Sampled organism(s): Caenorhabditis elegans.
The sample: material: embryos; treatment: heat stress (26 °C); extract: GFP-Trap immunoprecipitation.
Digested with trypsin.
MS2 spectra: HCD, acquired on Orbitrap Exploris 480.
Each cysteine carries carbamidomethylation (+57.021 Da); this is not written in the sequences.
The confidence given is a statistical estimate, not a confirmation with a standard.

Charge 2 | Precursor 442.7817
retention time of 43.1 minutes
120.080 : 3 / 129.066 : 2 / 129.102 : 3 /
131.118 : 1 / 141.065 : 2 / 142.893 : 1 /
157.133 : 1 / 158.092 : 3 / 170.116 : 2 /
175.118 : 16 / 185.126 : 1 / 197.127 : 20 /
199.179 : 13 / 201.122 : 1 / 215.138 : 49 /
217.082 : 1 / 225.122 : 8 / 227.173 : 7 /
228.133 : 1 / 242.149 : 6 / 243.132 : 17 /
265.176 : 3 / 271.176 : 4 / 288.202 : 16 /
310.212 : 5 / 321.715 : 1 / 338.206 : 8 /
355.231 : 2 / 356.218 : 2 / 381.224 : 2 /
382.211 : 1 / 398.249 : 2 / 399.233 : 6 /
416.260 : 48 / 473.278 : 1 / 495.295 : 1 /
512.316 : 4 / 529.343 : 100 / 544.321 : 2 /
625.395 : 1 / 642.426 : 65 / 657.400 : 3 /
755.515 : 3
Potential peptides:
- ELILQLR, probability 0.99
Mods: none; Molecular formula: C40H73N11O11; Mass error: -0.3 ppm; Share of listed intensity explained: 87%; Organism: Caenorhabditis elegans; Measured neutral mass: 883.549 Da; Order not shown by the fragments: none
Ion assignments: 158.092 (y1-NH3+); 175.118 (y1+); 199.179 (int LI-CO); 215.138 (a2+); 225.122 (b2-H2O+); 227.173 (int LI); 242.149 (int LQ); 243.132 (b2+); 265.176 (y4++); 271.176 (y2-NH3+); 288.202 (y2+); 321.715 (y5++); 338.206 (b3-H2O+); 355.231 (int ILQ); 356.218 (b3+); 398.249 (y3-H2O+); 399.233 (y3-NH3+); 416.260 (y3+); 512.316 (y4-NH3+); 529.343 (y4+); 625.395 (y5-NH3+); 642.426 (y5+); 755.515 (y6+)